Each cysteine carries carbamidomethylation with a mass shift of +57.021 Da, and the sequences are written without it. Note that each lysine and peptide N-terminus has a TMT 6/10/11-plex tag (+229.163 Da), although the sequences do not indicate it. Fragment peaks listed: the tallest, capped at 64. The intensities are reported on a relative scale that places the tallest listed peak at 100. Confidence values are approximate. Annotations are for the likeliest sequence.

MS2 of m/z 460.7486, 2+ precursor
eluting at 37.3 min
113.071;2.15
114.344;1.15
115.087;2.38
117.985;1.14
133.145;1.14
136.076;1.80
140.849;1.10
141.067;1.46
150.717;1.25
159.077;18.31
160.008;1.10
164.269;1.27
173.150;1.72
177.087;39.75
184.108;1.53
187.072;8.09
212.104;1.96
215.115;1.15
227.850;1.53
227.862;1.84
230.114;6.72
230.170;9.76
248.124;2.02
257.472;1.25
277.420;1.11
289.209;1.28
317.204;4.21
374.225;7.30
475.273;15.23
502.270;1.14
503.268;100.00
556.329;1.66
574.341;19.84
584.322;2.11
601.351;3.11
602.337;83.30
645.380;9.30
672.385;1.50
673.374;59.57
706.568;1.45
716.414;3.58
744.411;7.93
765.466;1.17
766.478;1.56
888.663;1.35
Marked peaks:
y2 177.087
y3 248.124
b1 317.204
b2 374.225
b3 503.268
b4 602.337
b5 673.374
b6 744.411
y2-18 159.077
y3-18 230.114
b4-18 584.322
a1 289.209
a3 475.273
a4 574.341
a5 645.380
a6 716.414
GE internal 187.072
intact tag 230.170
Assignment: SGEVAASA (almost certain)
Molecular formula: C35[13C]4H66N9[15N]O15
Monoisotopic mass: 919.4814 Da
Mass error: +1.4 ppm
Explained intensity: 91%
From protein: Transcription factor BTF3 (bic, Q9U9Q7)
Residues: 162-169
Observed mass: 919.483 Da
Order taken from the database: S7-A8

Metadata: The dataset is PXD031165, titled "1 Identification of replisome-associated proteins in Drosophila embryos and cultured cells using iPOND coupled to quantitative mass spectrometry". The biological material was derived from Drosophila melanogaster. Recorded for this sample: extract: iPOND streptavidin pull-down of EdU-labelled nascent chromatin; multiplexed conditions: EdU pulse and thymidine chase replicates. Protease for the digest: trypsin. How were the ions fragmented? By HCD.